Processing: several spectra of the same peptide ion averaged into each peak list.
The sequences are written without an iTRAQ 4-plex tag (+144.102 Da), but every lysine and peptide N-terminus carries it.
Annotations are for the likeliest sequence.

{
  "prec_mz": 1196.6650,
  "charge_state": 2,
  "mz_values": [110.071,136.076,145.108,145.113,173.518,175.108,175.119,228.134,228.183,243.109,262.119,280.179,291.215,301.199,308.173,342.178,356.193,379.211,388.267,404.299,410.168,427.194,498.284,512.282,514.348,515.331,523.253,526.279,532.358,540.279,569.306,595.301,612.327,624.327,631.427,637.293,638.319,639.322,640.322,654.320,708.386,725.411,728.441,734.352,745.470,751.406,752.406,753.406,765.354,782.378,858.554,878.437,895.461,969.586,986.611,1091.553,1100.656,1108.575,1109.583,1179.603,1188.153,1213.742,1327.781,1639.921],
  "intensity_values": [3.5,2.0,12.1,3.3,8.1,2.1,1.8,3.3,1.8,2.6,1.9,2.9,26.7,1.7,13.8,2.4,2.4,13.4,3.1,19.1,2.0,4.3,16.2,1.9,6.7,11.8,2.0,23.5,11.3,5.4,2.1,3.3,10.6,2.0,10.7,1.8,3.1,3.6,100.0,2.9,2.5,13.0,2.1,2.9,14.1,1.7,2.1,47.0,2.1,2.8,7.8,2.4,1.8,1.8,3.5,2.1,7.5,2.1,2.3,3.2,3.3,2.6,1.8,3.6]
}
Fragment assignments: 291.215 = y(1) +K | 404.299 = y(2) +I | 532.358 = y(3) +Q | 631.427 = y(4) +V | 745.470 = y(5) +N | 858.554 = y(6) +L | 986.611 = y(7) +Q | 1100.656 = y(8) +N | 1213.742 = y(9) +I | 1327.781 = y(10) +N | 1639.921 = y(13) +PTN | 308.173 = b(1) +Y | 379.211 = b(2) +A | 526.279 = b(3) +F | 640.322 = b(4) +N | 753.406 = b(5) +L | 1179.603 = b(9) | 514.348 = y(3)-H2O | 515.331 = y(3)-NH3 | 728.441 = y(5)-NH3 | 969.586 = y(7)-NH3 | 280.179 = a(1) | 498.284 = a(3) | 612.327 = a(4) | 725.411 = a(5) | 1188.153 = parent-NH3²⁺ | 228.134 = int(NL) | 243.109 = int(NQ) | 262.119 = int(FN) | 342.178 = int(NNI) | 356.193 = int(INQ) | 427.194 = int(PTNN) | 540.279 = int(PTNNI) | 654.320 = int(PTNNIN) | 136.076 = Imm-Y | 145.108 = intact tag
Top candidate: YAFNLPTNNINQLNVQIK - almost certain
PTMs: only the fixed ones
Monoisotopic mass: 2391.3154 Da
Bonds covered: 15 of 17
Order not shown by the fragments: P6-N8

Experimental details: The sample was prepared from Plasmodium falciparum. Fragmentation = HCD.